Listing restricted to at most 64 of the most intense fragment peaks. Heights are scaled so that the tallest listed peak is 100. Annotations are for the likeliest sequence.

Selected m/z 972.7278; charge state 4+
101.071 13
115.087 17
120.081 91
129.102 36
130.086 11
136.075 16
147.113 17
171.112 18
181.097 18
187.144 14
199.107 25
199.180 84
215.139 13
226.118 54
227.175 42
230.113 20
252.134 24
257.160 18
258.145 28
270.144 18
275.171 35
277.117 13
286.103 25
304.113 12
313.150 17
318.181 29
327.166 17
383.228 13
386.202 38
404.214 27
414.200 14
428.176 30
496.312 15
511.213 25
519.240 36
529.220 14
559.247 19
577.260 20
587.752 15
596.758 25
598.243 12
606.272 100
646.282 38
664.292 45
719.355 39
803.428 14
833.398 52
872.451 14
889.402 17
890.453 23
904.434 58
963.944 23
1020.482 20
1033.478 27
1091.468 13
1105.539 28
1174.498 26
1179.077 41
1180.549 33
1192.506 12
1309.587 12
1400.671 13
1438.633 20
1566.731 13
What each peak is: no ion series assigned
Sequence: unassigned
Precursor neutral mass: 3886.882 Da

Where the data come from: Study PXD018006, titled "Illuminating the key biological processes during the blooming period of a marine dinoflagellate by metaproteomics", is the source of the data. This one is from Prorocentrum donghaiense. Conditions of this sample: material: cells (field phytoplankton); setting: coastal sea, dinoflagellate bloom area; extract: tryptic peptides, high-pH reversed-phase fraction. Digestion enzyme: trypsin. Data were collected with HCD fragmentation on Q Exactive HF.